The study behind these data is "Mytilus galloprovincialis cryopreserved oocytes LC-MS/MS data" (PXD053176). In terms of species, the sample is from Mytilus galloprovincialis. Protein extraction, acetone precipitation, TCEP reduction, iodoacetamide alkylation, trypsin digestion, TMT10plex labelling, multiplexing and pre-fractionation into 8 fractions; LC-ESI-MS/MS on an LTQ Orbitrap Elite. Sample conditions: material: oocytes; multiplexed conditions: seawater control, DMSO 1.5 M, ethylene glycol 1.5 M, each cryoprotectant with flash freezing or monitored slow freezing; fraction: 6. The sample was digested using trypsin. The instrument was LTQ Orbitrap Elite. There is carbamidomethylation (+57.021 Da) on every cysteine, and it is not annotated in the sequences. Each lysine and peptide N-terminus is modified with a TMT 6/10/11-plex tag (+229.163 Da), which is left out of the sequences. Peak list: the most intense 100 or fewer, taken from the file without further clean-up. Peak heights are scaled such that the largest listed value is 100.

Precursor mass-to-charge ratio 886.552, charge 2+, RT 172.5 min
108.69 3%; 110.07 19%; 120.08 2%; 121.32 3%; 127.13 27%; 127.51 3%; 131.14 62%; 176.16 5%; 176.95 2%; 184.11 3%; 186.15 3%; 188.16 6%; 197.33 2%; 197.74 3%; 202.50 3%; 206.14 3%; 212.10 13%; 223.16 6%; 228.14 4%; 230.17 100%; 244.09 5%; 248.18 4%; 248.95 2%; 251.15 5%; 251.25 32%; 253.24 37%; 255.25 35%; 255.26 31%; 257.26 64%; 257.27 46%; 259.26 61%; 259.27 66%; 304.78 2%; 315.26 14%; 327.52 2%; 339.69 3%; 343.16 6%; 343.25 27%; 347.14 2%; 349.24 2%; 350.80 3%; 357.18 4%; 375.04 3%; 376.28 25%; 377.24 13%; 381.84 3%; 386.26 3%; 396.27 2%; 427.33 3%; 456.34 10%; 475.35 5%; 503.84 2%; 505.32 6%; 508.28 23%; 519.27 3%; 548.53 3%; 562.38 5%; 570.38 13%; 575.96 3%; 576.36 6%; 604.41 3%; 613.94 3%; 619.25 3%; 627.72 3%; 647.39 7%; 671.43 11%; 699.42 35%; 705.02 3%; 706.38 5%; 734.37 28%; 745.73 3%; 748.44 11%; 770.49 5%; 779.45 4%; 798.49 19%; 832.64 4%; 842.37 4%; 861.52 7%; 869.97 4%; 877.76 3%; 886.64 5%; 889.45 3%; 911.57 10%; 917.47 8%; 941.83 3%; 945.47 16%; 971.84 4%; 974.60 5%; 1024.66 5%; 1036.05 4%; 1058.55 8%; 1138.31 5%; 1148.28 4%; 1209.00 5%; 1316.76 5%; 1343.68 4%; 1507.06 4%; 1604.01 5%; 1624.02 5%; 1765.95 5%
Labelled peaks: 230.17 is whole tag | 131.14 is tag reporter | 699.42 is b(4)+ | 127.13 is tag reporter | 343.25 is b(1)+ | 376.28 is y(1)+ | 798.49 is b(5)+ | 315.26 is a(1)+ | 570.38 is b(3)+ | 671.43 is a(4)+ | 748.44 is y(5)+ | 911.57 is b(6)+ | 456.34 is b(2)+ | 647.39 is y(4)+ | 861.52 is y(6)+ | 505.32 is y(2)+ | 576.36 is y(3)+ | 1024.66 is b(7)+ | 1316.76 is y(10)+ | 770.49 is a(5)+ | 974.60 is y(7)+
Shortlist: {"LLNEVLLTAAEK": "99%"}
Modified residues: only the fixed ones
Backbone bonds with an ion: 11 of 11
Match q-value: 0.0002
Observed mass: 1771.089 Da